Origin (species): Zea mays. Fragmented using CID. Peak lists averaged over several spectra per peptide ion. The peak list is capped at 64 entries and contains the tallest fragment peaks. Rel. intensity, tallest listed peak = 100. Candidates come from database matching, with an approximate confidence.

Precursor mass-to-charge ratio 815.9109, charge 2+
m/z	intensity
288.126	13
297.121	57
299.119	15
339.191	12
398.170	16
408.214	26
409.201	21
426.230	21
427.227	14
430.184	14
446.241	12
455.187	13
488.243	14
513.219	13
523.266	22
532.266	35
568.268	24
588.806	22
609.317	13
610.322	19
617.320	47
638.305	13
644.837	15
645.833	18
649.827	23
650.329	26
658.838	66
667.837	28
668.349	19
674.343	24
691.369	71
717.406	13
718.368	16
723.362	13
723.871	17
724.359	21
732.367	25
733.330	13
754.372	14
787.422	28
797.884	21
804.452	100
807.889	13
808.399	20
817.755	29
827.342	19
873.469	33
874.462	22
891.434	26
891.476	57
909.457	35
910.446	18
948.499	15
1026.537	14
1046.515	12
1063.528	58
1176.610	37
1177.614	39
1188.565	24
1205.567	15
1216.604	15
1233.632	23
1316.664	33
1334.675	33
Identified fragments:
- y2, 297.12
- b3, 339.19
- y3, 398.17
- b4-H2O, 408.21
- b4-NH3, 409.20
- b4, 426.23
- y4, 455.19
- b5, 523.27
- y5, 568.27
- b7-NH3, 674.34
- b7, 691.37
- b8-NH3, 787.42
- b8, 804.45
- y8, 827.34
- b9-H2O, 873.47
- b9-NH3, 874.46
- b9, 891.48
- b10, 948.50
- b11-NH3, 1046.52
- b11, 1063.53
- b12, 1176.61
- b12 M+1, 1177.61
- y12, 1205.57
- b13-NH3, 1216.60
- b13, 1233.63
- b14-H2O, 1316.66
- b14, 1334.68
First choice: QPLSPPALSGDLGTFM
P(correct): 99%
Runners-up: -
Mods: none
Calculated mass: 1629.8072 Da
Share of listed intensity explained: 52%
Cleavages seen: 11 of 15
Order taken from the database: Q1-L3, P6-A7, F15-M16